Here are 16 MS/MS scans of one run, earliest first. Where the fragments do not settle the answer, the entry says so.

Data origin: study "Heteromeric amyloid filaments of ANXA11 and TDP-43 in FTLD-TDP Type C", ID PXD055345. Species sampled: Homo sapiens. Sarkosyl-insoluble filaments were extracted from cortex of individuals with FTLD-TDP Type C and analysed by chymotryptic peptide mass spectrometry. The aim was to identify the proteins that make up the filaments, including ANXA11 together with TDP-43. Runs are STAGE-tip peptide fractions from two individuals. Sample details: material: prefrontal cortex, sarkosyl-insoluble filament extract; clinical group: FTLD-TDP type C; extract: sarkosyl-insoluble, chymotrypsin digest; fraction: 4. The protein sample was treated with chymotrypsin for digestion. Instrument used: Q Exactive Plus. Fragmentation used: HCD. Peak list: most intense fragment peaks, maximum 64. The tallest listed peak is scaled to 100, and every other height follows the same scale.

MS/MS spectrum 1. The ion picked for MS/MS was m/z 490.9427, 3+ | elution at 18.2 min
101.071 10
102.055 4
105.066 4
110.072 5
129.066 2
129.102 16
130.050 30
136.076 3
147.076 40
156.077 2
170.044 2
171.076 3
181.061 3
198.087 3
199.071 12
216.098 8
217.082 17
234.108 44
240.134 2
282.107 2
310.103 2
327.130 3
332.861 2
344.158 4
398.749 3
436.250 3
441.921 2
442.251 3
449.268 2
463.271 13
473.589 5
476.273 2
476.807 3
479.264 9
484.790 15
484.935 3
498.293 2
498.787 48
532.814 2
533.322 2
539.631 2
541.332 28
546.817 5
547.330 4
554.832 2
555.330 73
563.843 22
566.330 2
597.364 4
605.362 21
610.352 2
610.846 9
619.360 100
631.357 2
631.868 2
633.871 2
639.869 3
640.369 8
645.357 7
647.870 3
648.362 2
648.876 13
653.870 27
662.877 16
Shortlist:
1. NRRKAAVEALQSQ: 0.99
Mods: none; Share of listed intensity explained: 65%; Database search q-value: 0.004; Protein's organism: Homo sapiens; Peptide ends: one end was not made by the enzyme
Peak identities: {"147.08": "y1", "234.11": "y2", "398.75": "b7^2", "463.27": "b8^2", "498.79": "b9^2", "555.33": "b10^2", "619.36": "b11^2", "662.88": "b12^2", "129.07": "y1-H2O", "130.05": "y1-NH3", "216.10": "y2-H2O", "217.08": "y2-NH3", "344.16": "y3-H2O", "546.82": "b10-NH3^2", "610.35": "b11-H2O^2", "610.85": "b11-NH3^2", "653.87": "b12-H2O^2", "484.94": "p-H2O^3", "101.07": "imm. Q", "102.06": "imm. E"}

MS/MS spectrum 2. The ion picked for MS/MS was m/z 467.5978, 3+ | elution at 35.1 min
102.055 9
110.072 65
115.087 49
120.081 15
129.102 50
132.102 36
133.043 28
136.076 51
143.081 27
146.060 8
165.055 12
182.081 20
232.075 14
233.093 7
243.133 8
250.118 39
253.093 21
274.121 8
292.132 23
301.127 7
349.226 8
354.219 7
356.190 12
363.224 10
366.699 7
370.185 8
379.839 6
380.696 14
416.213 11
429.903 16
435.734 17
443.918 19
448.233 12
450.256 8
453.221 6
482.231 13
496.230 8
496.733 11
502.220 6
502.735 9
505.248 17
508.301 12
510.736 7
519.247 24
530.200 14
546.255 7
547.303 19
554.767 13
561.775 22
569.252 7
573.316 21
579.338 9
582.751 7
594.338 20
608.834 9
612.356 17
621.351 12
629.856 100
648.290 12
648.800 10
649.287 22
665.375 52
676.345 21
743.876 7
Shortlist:
1. AAAGRGKLEVC[+57.0215]RL: 0.99
Mods: carbamidomethylation on C11; Share of listed intensity explained: 37%; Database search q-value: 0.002; Protein's organism: Homo sapiens; Peptide ends: one end was not made by the enzyme
Peak identities: {"132.10": "y1", "448.23": "y3", "547.30": "y4", "676.35": "y5", "594.34": "y10^2", "629.86": "y11^2", "665.38": "y12^2", "443.92": "y12^3", "143.08": "b2", "612.36": "b7", "363.22": "b8^2", "450.26": "y7-H2O^2", "354.22": "b8-H2O^2", "115.09": "a2", "102.06": "imm. E", "133.04": "imm. C(cam)"}

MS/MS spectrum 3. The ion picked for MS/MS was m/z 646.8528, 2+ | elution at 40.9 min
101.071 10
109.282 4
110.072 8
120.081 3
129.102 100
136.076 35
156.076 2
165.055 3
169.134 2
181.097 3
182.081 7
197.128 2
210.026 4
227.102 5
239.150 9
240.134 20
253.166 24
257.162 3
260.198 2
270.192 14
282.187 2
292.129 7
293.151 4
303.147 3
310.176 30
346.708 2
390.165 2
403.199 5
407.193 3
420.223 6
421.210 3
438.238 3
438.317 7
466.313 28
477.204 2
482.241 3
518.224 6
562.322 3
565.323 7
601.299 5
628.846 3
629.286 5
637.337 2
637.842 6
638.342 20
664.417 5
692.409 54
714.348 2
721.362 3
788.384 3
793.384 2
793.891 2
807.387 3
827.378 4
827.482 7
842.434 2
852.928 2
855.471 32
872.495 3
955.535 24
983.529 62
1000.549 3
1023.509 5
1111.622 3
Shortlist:
1. IRPVPEYQKY: 0.99
Mods: none; Share of listed intensity explained: 66%; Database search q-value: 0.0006; Protein's organism: Homo sapiens; Peptide ends: one end was not made by the enzyme
Peak identities: {"182.08": "y1", "310.18": "y2", "438.24": "y3", "601.30": "y4", "1023.51": "y8", "270.19": "b2", "466.31": "b4", "282.19": "b5^2", "692.41": "b6", "346.71": "b6^2", "855.47": "b7", "983.53": "b8", "1111.62": "b9", "293.15": "y2-NH3", "420.22": "y3-H2O", "421.21": "y3-NH3", "253.17": "b2-NH3", "438.32": "a4", "664.42": "a6", "827.48": "a7", "955.54": "a8", "637.84": "p-H2O^2", "638.34": "p-NH3^2", "169.13": "int. PV-CO", "197.13": "int. PV", "227.10": "int. PE", "257.16": "int. QK", "292.13": "int. YQ", "390.17": "int. PEY", "518.22": "int. PEYQ", "714.35": "int. PVPEYQ", "101.07": "imm. Q", "136.08": "imm. Y"}

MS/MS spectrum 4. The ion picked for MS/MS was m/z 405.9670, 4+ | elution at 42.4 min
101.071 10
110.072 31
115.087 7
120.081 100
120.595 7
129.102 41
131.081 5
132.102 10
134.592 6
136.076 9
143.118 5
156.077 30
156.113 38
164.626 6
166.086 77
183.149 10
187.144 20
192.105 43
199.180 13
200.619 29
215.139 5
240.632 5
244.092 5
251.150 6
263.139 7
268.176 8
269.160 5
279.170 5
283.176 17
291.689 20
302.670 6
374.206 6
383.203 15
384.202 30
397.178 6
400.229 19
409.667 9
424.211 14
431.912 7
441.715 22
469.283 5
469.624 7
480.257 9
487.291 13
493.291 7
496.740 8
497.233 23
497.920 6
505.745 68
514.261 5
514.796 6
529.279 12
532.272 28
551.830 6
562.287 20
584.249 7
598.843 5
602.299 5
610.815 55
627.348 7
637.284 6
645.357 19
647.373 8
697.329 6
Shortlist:
1. KRDPLQDIC[+57.0215]RRY as its M+1 isotope: 0.99
Mods: carbamidomethylation on C9; Share of listed intensity explained: 38%; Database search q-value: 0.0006; Protein's organism: Homo sapiens
Peak identities: {"384.20": "y5^2", "441.72": "y6^2", "505.75": "y7^2", "562.29": "y8^2", "610.82": "y9^2", "497.92": "y11^3", "400.23": "b3", "200.62": "b3^2", "480.26": "b11^3", "637.28": "y4-NH3", "496.74": "y7-H2O^2", "497.23": "y7-NH3^2", "602.30": "y9-NH3^2", "268.18": "b2-NH3", "134.59": "b2-NH3^2", "383.20": "b3-NH3", "192.11": "b3-NH3^2", "240.63": "b4-NH3^2", "101.07": "imm. Q", "136.08": "imm. Y"}

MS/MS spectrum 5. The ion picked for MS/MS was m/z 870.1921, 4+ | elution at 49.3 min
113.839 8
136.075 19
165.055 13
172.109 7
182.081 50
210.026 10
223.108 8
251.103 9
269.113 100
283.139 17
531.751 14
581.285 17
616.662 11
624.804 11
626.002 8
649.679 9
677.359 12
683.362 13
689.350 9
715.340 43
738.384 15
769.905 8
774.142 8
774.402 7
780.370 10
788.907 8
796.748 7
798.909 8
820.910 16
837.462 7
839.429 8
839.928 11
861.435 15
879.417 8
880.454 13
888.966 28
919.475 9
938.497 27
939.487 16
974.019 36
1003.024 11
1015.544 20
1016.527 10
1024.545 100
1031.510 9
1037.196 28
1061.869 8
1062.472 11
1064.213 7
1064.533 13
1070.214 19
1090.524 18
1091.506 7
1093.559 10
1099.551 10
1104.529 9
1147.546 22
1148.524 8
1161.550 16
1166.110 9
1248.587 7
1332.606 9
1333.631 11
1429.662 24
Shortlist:
1. GSMKVSRDKDGSKVTTVVATPGQGPDRPQEVSY as its M+1 isotope: 0.99
Mods: none; Share of listed intensity explained: 69%; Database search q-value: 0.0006; Protein's organism: Homo sapiens
Peak identities: {"182.08": "y1", "269.11": "y2", "1090.52": "y9", "1147.55": "y10", "1332.61": "y12", "1429.66": "y13", "715.34": "y13^2", "861.44": "b8", "1104.53": "b10", "1161.55": "b11", "581.29": "b11^2", "1248.59": "b12", "624.80": "b12^2", "738.38": "b14^2", "788.91": "b15^2", "839.43": "b16^2", "888.97": "b17^2", "938.50": "b18^2", "626.00": "b18^3", "974.02": "b19^2", "649.68": "b19^3", "1024.55": "b20^2", "683.36": "b20^3", "1037.20": "b30^3", "1070.21": "b31^3", "251.10": "y2-H2O", "880.45": "b17-NH3^2", "1015.54": "b20-H2O^2", "283.14": "int. PGQ", "136.08": "imm. Y", "839.93": "b16^2 M+1"}

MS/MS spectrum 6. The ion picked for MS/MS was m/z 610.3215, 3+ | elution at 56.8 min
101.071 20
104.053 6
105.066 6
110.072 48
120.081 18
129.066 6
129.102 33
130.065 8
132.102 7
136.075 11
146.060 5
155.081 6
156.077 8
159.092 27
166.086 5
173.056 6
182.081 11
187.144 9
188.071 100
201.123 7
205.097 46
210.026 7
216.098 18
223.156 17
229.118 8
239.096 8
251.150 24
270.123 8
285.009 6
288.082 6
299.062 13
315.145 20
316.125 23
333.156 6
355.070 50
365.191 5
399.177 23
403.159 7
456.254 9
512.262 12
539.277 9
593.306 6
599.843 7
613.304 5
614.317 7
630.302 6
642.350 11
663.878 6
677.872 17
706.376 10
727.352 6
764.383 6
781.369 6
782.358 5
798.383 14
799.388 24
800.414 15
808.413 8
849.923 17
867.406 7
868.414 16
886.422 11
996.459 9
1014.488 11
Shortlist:
1. HLGGPAVGPRGNLGAGN[+0.9840]GNL: 0.50
2. HLGGPAVGPRGNLGAGNGNL as its M+1 isotope: 0.25
3. HLGGPAVGPRGNLGAGNGN[+0.9840]L: 0.05
Peak identities (best match): {"132.10": "y1", "251.15": "b2", "365.19": "b4", "642.35": "b14^2", "677.87": "b15^2", "706.38": "b16^2", "229.12": "y2-NH3", "223.16": "a2", "110.07": "imm. H"}

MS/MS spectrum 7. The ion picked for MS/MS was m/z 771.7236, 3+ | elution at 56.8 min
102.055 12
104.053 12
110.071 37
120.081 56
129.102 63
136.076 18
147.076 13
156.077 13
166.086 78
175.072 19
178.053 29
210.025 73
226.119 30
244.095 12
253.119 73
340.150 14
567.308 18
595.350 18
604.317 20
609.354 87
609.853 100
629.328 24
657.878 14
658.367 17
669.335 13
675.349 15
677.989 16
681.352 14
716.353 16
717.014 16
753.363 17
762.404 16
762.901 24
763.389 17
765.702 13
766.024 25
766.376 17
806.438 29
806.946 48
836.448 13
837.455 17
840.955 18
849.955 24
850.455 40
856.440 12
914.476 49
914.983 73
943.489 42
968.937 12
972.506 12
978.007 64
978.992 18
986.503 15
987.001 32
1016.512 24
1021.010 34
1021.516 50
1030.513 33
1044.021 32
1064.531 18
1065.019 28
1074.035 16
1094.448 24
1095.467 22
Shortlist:
1. SSTRSKRSTLLPPEASEGSSSF as its M+2 isotope: 0.90
Mods: none; Share of listed intensity explained: 58%; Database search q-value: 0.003; Protein's organism: Homo sapiens
Peak identities: {"166.09": "y1", "253.12": "y2", "340.15": "y3", "1094.45": "y11", "175.07": "b2", "609.35": "b11^2", "657.88": "b12^2", "806.44": "b15^2", "849.96": "b16^2", "914.48": "b17^2", "986.50": "b19^2", "629.33": "b6-H2O", "762.40": "b14-NH3^2", "840.96": "b16-H2O^2", "978.01": "b19-NH3^2", "1021.01": "b20-H2O^2", "1021.52": "b20-NH3^2", "1064.53": "b21-H2O^2", "1065.02": "b21-NH3^2", "147.08": "a2", "102.06": "imm. E", "120.08": "imm. F", "609.85": "b11^2 M+1", "762.90": "b14-NH3^2 M+1", "806.95": "b15^2 M+1", "850.46": "b16^2 M+1", "914.98": "b17^2 M+1", "987.00": "b19^2 M+1"}

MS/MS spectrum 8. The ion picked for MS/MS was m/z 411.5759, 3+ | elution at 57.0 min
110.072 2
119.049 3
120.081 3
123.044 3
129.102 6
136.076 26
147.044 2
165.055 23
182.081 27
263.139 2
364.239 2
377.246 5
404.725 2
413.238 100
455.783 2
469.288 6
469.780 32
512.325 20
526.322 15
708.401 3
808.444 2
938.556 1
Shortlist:
1. VRQRAVDLLY: 0.80
2. KPWKRELLY: 0.05
The fragments do not clearly separate these candidates.
Peak identities (best match): {"182.08": "y1", "413.24": "b7^2", "938.56": "b8", "469.78": "b8^2", "526.32": "b9^2", "120.08": "b2-NH3^2", "808.44": "b7-NH3", "404.73": "b7-NH3^2", "136.08": "imm. Y"}

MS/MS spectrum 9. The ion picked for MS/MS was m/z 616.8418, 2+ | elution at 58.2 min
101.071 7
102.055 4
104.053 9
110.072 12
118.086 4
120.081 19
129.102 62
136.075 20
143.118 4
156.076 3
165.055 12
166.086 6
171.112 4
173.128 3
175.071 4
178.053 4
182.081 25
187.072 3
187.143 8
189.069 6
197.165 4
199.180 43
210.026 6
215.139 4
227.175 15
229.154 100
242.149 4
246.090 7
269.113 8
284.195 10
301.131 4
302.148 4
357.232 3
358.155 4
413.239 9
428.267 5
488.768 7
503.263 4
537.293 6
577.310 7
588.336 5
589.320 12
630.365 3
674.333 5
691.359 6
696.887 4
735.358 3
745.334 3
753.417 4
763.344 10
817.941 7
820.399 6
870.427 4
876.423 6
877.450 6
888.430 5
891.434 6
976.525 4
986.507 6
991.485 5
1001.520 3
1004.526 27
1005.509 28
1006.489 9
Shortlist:
1. KIMEKC[+57.0215]TLPL: 0.65
Peak identities: {"229.15": "y2", "991.49": "y8", "630.37": "b5", "891.43": "b7", "1004.53": "b8", "986.51": "b8-H2O", "976.53": "a8", "503.26": "int. KC[+57.0215]TL", "102.06": "imm. E", "104.05": "imm. M"}

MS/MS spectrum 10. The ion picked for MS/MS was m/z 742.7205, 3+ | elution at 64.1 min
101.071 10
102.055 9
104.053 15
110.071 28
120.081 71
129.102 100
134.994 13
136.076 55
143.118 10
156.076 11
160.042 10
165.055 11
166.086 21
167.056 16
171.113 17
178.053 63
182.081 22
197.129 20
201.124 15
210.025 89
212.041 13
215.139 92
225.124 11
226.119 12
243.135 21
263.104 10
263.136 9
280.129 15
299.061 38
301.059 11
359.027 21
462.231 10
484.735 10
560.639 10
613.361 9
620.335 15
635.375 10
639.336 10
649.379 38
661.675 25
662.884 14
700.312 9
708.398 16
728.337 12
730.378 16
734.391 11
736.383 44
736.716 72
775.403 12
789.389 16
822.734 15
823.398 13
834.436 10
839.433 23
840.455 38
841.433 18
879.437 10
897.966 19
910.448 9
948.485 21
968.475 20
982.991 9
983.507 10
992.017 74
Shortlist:
1. ELSTDLQDKKVEMLERKY as its M+1 isotope: 0.90
Mods: none; Share of listed intensity explained: 43%; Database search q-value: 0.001; Protein's organism: Homo sapiens
Peak identities: {"182.08": "y1", "708.40": "y5", "839.43": "y6", "968.48": "y7", "484.74": "y7^2", "840.46": "y13^2", "897.97": "y14^2", "948.49": "y15^2", "992.02": "y16^2", "661.68": "y16^3", "243.14": "b2", "775.40": "y12-NH3^2", "982.99": "y16-H2O^2", "983.51": "y16-NH3^2", "225.12": "b2-H2O", "620.34": "b11-H2O^2", "102.06": "a1", "215.14": "a2", "736.38": "p-H2O^3", "736.72": "p-NH3^3", "101.07": "imm. Q", "104.05": "imm. M", "136.08": "imm. Y"}

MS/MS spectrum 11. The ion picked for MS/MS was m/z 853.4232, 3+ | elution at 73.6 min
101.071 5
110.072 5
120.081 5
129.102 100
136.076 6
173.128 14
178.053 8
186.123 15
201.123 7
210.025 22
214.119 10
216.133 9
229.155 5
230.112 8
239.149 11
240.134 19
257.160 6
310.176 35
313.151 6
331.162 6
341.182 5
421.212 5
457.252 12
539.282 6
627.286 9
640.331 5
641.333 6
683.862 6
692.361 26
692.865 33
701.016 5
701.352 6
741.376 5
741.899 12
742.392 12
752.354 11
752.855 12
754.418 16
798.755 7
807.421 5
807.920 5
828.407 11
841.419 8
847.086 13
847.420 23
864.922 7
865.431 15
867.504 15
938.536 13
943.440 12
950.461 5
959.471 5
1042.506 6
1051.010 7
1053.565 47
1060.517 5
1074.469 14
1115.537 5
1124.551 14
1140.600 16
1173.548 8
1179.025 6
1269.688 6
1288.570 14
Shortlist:
1. NVSRPSLLADSKDVMDSTTTQKY as its M+2 isotope: 0.99
Mods: none; Share of listed intensity explained: 63%; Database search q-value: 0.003; Protein's organism: Homo sapiens
Peak identities: {"310.18": "y2", "539.28": "y4", "640.33": "y5", "741.38": "y6", "828.41": "y7", "943.44": "y8", "1074.47": "y9", "1173.55": "y10", "1288.57": "y11", "752.35": "y13^2", "214.12": "b2", "457.25": "b4", "641.33": "b6", "754.42": "b7", "867.50": "b8", "938.54": "b9", "1053.57": "b10", "1140.60": "b11", "692.36": "b13^2", "741.90": "b14^2", "807.42": "b15^2", "864.92": "b16^2", "421.21": "y3-NH3", "950.46": "b18-NH3^2", "1051.01": "b20-H2O^2", "1115.54": "b21-NH3^2", "186.12": "a2", "847.09": "p-NH3^3", "173.13": "int. SL-CO", "201.12": "int. SL", "216.13": "int. SK", "230.11": "int. TQ", "257.16": "int. QK", "313.15": "int. DSK-H2O", "331.16": "int. DSK", "101.07": "imm. Q", "136.08": "imm. Y", "692.87": "b13^2 M+1", "752.86": "y13^2 M+1", "807.92": "b15^2 M+1", "847.42": "p-NH3^3 M+1"}

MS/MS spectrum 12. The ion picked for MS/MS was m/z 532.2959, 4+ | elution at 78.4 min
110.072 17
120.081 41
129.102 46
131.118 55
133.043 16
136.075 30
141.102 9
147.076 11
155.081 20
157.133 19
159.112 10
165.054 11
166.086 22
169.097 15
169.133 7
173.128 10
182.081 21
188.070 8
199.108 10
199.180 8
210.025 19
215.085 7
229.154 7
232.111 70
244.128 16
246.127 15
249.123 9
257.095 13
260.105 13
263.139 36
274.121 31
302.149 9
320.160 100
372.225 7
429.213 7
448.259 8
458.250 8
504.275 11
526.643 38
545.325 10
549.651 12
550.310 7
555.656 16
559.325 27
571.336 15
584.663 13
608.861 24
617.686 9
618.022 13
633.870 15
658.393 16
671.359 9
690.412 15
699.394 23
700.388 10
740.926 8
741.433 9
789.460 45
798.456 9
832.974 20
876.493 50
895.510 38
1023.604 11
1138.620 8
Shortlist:
1. LC[+57.0215]VSSPTIKDKPVQIRPW as its M+2 isotope: 0.99
Mods: carbamidomethylation on C2; Share of listed intensity explained: 36%; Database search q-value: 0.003
Peak identities: {"302.15": "y2", "458.25": "y3", "571.34": "y4", "699.39": "y5", "798.46": "y6", "895.51": "y7", "448.26": "y7^2", "1023.60": "y8", "1138.62": "y9", "633.87": "y10^2", "690.41": "y11^2", "740.93": "y12^2", "789.46": "y13^2", "526.64": "y13^3", "832.97": "y14^2", "555.66": "y14^3", "876.49": "y15^2", "584.66": "y15^3", "617.69": "y16^3", "274.12": "b2", "246.13": "a2", "372.23": "int. KDK", "133.04": "imm. C(cam)", "618.02": "y16^3 M+1", "741.43": "y12^2 M+1"}

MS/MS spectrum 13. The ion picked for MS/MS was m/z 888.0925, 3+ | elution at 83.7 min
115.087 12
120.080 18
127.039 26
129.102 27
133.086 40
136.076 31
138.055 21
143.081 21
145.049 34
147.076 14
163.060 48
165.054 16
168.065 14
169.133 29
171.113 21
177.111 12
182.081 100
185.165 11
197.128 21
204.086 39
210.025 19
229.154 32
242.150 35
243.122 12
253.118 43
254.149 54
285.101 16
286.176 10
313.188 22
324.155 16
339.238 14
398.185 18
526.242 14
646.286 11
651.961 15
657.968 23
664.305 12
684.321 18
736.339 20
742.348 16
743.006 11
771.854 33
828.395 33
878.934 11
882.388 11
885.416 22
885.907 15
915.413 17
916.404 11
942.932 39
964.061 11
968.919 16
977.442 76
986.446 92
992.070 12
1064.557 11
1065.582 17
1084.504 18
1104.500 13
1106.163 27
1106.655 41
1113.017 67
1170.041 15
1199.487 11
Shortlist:
1. M[+15.9949]HIQC[+57.0215]TKPDTVGSALNDSPVGLAAY as its M+1 isotope: 0.98
Mods: oxidation on M1 and carbamidomethylation on C5; Share of listed intensity explained: 56%; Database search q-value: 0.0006; Protein's organism: Homo sapiens
Peak identities: {"182.08": "y1", "253.12": "y2", "324.16": "y3", "285.10": "b2", "398.19": "b3", "526.24": "b4", "915.41": "b7", "664.31": "b11^2", "736.34": "b13^2", "771.85": "b14^2", "828.40": "b15^2", "885.42": "b16^2", "942.93": "b17^2", "986.45": "b18^2", "1084.50": "b20^2", "1113.02": "b21^2", "977.44": "b18-H2O^2", "1104.50": "b21-NH3^2", "115.09": "int. AA-CO", "143.08": "int. AA", "169.13": "int. PV-CO", "171.11": "int. GL", "197.13": "int. PV", "242.15": "int. IQ", "254.15": "int. PVG", "313.19": "int. GLAA", "136.08": "imm. Y"}

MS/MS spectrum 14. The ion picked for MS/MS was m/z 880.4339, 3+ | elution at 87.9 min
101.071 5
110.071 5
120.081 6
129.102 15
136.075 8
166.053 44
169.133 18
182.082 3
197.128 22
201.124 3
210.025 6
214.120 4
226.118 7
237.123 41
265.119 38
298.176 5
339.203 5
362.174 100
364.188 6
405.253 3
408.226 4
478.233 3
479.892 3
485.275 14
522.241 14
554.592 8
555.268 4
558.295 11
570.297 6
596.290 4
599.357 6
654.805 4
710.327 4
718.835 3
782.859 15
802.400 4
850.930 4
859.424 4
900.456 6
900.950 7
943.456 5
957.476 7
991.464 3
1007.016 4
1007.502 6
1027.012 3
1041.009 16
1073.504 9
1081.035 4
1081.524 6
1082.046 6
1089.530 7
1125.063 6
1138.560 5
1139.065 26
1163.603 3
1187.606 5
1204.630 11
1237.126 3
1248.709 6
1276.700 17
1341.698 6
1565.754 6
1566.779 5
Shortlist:
1. TYVNPDFVHPDARSPTSPVPVPVM[+15.9949] as its M+1 isotope: 0.90
Mods: oxidation on M24; Share of listed intensity explained: 60%; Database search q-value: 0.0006; Protein's organism: Homo sapiens
Peak identities: {"166.05": "y1", "362.17": "y3", "558.30": "y5", "1081.04": "y20^2", "265.12": "b2", "364.19": "b3", "478.23": "b4", "1073.50": "b9", "991.46": "b18^2", "1041.01": "b19^2", "1089.53": "b20^2", "1139.07": "b21^2", "1187.61": "b22^2", "1237.13": "b23^2", "201.12": "y2-CH4SO", "298.18": "y3-CH4SO", "237.12": "a2", "169.13": "int. PV-CO", "197.13": "int. PV", "214.12": "int. VN", "110.07": "imm. H", "120.08": "imm. F", "136.08": "imm. Y"}

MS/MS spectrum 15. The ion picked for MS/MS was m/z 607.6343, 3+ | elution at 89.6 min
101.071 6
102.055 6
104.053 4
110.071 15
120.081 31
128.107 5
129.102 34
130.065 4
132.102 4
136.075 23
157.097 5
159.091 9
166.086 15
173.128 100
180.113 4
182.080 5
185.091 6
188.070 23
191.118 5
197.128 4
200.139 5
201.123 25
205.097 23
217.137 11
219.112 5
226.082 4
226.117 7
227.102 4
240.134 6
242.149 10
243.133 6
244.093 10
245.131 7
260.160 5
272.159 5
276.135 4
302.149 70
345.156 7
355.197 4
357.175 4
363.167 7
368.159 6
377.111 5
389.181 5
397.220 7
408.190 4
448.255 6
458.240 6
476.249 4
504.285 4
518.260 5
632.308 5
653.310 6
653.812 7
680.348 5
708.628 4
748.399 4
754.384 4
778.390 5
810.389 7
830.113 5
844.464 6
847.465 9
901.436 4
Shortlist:
1. SIENISM[+15.9949]KFDELHQL as its M+1 isotope: 0.98
Mods: oxidation on M7; Share of listed intensity explained: 39%; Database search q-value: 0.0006; Protein's organism: Homo sapiens
Peak identities: {"132.10": "y1", "260.16": "y2", "397.22": "y3", "901.44": "y7", "632.31": "y10^2", "810.39": "y13^2", "201.12": "b2", "242.15": "y2-H2O", "243.13": "y2-NH3", "778.39": "y13-CH4SO^2", "173.13": "a2", "345.16": "int. SM[+15.9949]K-H2O", "357.18": "int. IEN", "363.17": "int. SM[+15.9949]K", "101.07": "imm. Q", "102.06": "imm. E", "104.05": "imm. M", "110.07": "imm. H", "120.08": "imm. F"}

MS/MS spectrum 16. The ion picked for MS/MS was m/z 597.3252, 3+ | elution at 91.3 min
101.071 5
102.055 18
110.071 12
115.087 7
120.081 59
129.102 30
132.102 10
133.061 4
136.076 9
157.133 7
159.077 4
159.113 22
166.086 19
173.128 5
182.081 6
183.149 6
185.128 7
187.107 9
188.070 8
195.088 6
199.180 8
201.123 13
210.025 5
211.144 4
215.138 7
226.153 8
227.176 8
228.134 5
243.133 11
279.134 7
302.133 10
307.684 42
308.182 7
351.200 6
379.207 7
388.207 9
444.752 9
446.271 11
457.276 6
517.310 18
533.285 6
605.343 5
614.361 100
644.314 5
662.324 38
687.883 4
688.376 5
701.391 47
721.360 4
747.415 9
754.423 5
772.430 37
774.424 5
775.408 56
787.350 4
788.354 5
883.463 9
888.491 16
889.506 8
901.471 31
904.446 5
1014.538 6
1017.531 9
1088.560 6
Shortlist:
1. GHLGPAELLEASPAARSL as its M+1 isotope: 0.99
Mods: none; Share of listed intensity explained: 64%; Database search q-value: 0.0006; Protein's organism: Homo sapiens
Peak identities: {"132.10": "y1", "446.27": "y4", "517.31": "y5", "614.36": "y6", "307.68": "y6^2", "701.39": "y7", "351.20": "y7^2", "772.43": "y8", "901.47": "y9", "195.09": "b2", "533.29": "b6", "662.32": "b7", "775.41": "b8", "388.21": "b8^2", "888.49": "b9", "444.75": "b9^2", "1017.53": "b10", "201.12": "y2-H2O", "754.42": "y8-H2O", "883.46": "y9-H2O", "644.31": "b7-H2O", "379.21": "b8-H2O^2", "747.42": "a8", "159.08": "int. AS", "199.18": "int. LL-CO", "215.14": "int. EL-CO", "227.18": "int. LL", "243.13": "int. EL", "102.06": "imm. E", "110.07": "imm. H"}